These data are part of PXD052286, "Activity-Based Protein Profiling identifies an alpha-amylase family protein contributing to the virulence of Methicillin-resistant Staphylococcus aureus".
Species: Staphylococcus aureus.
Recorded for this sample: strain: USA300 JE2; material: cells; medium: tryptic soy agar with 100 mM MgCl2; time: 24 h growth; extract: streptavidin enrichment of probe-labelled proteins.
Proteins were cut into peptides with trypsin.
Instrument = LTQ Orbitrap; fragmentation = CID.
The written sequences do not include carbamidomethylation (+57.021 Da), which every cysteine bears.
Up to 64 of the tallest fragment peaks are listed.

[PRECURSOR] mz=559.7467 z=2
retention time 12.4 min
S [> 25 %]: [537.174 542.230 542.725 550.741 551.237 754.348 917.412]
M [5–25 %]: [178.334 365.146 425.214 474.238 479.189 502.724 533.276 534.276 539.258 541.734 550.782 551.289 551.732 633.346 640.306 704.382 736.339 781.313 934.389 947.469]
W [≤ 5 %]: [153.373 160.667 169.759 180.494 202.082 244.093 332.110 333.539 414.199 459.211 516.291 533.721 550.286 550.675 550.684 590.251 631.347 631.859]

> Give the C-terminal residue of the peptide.
That is arginine (R).

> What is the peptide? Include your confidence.
NSYNTNSYR (confidence 0.99)

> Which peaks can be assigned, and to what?
prec-NH3++ at 551.237; prec-H2O++ at 550.741; y6 at 754.348; y7 at 917.412; b3 at 365.146; y8++ at 502.724; y4 at 539.258; y3 at 425.214; y5 at 640.306; y6-H2O at 736.339; b4 at 479.189; b7 at 781.313; y7++ at 459.211; b2 at 202.082

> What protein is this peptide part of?
Staphylococcal secretory antigen ssaA2 (ssaA2, Q99RX4), residues 117 to 125.

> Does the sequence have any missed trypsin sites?
None were missed.

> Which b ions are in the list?
b2, b3, b4 and b7.

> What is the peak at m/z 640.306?
Peak at m/z 640.306, assigned y5: the last 5 residues (TNSYR), charge 1+.